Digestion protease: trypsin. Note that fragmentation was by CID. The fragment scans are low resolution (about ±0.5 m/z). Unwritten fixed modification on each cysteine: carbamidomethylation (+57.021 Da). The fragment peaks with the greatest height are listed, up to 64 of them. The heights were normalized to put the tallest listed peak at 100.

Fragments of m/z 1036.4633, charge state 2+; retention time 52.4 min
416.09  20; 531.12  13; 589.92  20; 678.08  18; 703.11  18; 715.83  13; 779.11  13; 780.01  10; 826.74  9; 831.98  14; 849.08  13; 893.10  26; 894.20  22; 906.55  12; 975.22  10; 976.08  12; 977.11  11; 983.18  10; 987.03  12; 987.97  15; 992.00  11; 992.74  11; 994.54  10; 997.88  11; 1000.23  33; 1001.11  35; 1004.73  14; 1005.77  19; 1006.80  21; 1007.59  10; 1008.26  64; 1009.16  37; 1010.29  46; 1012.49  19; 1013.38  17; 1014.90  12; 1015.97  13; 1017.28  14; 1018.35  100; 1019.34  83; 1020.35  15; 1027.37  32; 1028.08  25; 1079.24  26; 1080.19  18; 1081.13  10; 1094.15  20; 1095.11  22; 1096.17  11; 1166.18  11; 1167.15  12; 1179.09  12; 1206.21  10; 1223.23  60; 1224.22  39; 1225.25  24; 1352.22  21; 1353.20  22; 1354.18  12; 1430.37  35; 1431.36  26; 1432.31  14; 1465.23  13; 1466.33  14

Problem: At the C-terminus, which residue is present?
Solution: R = arginine.

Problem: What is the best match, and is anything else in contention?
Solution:
* QYEGELEGSADNTFDLQR (firm)

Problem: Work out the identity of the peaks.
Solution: 416.09 -> y3, 531.12 -> y4, 589.92 -> b5-NH3, 678.08 -> y5, 703.11 -> b6-NH3, 779.11 -> y6, 831.98 -> b7-NH3, 849.08 -> b7, 893.10 -> y7, 975.22 -> b9-H2O, 976.08 -> b9-NH3, 1008.26 -> y8, 1009.16 -> y8 M+1, 1027.37 -> precursor-H2O++, 1079.24 -> y9, 1080.19 -> y9 M+1, 1166.18 -> y10, 1179.09 -> b11, 1223.23 -> y11, 1224.22 -> y11 M+1, 1352.22 -> y12, 1353.20 -> y12 M+1

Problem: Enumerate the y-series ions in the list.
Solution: y3, y4, y5, y6, y7, y8, y9, y10, y11 and y12.

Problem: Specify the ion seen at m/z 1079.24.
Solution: You are looking at y9 at m/z 1079.24, which corresponds to the last 9 residues (ADNTFDLQR), charge 1+.

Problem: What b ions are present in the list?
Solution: b7 and b11.